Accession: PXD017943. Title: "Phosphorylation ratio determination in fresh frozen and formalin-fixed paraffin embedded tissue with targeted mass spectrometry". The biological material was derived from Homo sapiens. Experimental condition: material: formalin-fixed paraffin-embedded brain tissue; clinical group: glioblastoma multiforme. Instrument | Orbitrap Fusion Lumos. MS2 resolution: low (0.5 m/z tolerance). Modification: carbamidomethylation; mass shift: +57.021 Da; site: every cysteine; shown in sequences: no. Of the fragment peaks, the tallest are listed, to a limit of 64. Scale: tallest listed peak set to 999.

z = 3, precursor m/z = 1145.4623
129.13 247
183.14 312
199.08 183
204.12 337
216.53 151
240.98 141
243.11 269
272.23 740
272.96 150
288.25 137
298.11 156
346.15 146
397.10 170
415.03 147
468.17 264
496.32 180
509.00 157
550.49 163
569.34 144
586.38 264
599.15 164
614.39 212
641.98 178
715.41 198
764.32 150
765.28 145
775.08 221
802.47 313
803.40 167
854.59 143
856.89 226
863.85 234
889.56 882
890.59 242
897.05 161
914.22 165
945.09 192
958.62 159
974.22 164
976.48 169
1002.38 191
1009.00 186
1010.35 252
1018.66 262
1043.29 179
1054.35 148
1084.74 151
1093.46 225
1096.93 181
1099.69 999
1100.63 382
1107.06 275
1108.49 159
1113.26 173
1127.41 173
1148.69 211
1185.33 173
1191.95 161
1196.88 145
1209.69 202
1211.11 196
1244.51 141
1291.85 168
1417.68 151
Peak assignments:
b2-H2O: 199.08
y2: 272.23
b3: 346.15
y10^2: 550.49
y5-NH3: 569.34
y5: 586.38
y13-H3PO4^2: 641.98
y6: 715.41
b7: 764.32
y7: 802.47
y7 M+1: 803.40
y8: 889.56
y8 M+1: 890.59
b16-H2O^2 or y17-H2O^2: 897.05
y10: 1099.69
y10 M+1: 1100.63
precursor-H3PO4^3: 1113.26
Peptide candidates:
1. ESESALM(ox)EDRDESEVSDEGGS(ph)PISSEGQEPR	0.60
2. ESESALM(ox)EDRDESEVS(ph)DEGGSPISSEGQEPR	0.15
3. ESESALM(ox)EDRDES(ph)EVSDEGGSPISSEGQEPR	0.10
4. none of these	0.15
Localization is not certain.
From protein: Cyclin-G-associated kinase (GAK, O14976) | Neutral mass: 3433.365 Da